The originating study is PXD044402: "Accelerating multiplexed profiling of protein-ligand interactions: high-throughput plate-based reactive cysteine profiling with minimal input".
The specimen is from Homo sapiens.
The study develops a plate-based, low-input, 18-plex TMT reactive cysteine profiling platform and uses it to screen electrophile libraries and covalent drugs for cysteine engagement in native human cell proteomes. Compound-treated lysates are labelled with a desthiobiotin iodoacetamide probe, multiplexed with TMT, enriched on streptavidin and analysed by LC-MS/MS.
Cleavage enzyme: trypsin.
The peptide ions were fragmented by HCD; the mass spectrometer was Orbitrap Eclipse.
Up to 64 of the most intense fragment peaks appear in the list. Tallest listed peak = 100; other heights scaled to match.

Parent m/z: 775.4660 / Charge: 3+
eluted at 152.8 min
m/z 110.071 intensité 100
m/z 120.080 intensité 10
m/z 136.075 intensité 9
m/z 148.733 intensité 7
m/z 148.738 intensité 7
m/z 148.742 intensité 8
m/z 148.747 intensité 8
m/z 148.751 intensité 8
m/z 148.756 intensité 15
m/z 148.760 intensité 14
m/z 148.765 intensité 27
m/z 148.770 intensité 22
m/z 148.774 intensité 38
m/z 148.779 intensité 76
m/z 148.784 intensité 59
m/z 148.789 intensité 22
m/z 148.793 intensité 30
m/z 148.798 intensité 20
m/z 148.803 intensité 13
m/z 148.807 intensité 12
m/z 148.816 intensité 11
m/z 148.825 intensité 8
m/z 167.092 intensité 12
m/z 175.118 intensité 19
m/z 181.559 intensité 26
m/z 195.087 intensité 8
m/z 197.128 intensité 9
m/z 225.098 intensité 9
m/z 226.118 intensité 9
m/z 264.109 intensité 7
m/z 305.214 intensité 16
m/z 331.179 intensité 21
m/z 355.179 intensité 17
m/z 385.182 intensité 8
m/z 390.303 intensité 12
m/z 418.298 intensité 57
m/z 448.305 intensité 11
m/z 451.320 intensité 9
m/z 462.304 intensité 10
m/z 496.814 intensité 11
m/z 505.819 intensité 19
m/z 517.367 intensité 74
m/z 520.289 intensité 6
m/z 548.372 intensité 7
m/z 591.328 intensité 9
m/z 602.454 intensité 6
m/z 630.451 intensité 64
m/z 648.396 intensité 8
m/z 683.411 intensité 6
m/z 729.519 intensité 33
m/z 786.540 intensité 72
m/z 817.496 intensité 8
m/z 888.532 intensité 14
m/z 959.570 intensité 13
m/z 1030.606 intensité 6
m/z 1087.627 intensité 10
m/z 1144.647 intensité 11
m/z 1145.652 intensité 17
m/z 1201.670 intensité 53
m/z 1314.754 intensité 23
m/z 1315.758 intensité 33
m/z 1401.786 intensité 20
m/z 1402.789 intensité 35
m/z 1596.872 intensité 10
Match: [TMTpro]-LVIVGHSLGGGAAALLATMLR [very high]
Modified residues: a TMTpro tag on the N-terminus
Calculated mass: 2323.3734 Da
Precursor error: +1.2 ppm
Share of listed intensity explained: 54%
Source protein: Diacylglycerol lipase-beta (DAGLB, Q8NCG7)
Precursor neutral mass: 2323.376 Da
Order taken from the database: T18-L20
Fragment matches:
immonium H 110.071
int GH-28 167.092
y1 175.118
int GH 195.087
int HS 225.098
tag ion 305.214
a1 390.303
b1 418.298
b6^2 462.304
b7-18^2 496.814
b7^2 505.819
b2 517.367
y4 520.289
y5 591.328
a3 602.454
b3 630.451
b12^2 683.411
b4 729.519
b5 786.540
y7 817.496
y8 888.532
y9 959.570
y10 1030.606
y11 1087.627
y12 1144.647
y13 1201.670
y14 1314.754
y14 iso1 1315.758
y15 1401.786